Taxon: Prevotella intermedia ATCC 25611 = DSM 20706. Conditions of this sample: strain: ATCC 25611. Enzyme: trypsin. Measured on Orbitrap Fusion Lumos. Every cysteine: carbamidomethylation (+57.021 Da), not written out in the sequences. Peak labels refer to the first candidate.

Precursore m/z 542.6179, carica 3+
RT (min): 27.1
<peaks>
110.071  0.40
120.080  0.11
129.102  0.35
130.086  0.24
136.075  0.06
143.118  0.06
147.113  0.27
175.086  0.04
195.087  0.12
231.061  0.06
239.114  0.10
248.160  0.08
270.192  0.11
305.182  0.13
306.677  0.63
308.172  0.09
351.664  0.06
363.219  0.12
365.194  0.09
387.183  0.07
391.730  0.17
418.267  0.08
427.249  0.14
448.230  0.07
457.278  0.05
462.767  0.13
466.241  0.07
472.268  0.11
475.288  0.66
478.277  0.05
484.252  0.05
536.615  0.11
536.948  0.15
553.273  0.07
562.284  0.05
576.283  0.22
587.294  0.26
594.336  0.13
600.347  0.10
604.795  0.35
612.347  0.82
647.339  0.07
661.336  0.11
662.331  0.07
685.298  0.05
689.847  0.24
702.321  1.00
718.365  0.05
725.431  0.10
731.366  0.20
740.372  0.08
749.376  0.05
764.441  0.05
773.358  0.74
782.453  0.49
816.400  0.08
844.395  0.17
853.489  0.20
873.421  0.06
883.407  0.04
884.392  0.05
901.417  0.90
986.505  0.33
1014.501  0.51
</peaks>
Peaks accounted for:
mz,ion
702.321,b5
901.417,b8
612.347,y6
773.358,b6
475.288,y5
306.677,y6^2
1014.501,b9
782.453,y8
110.071,imm H
604.795,b11^2
129.102,y1-H2O
986.505,a9
147.113,y1
587.294,b4
689.847,b13^2
130.086,y1-NH3
576.283,b10^2
731.366,b14-H2O^2
853.489,y9
391.730,y8^2
844.395,b7
536.948,precursor-NH3^3
427.249,y9^2
462.767,y10^2
594.336,y6-H2O
305.182,y3
363.219,y7^2
195.087,HG internal
661.336,b12^2
472.268,b3
536.615,precursor-H2O^3
270.192,b2
725.431,y7
308.172,GIH internal
365.194,GIHG internal
248.160,y2
816.400,a7
418.267,y4
740.372,b14^2
387.183,b6^2
351.664,b5^2
873.421,a8
231.061,DD internal
457.278,y5-H2O
685.298,b5-NH3
884.392,b8-NH3
764.441,y8-H2O
883.407,b8-H2O
Peptide candidates:
  RLW(+15.99)DDAAGIHGLGTK (90%)
PTMs: oxidation on W3 | Elemental formula: C71H112N22O22 | Theoretical neutral mass: 1624.8322 Da | Error: -0.2 ppm | Bonds covered: 13 of 14 | Order not shown by the fragments: R1-L2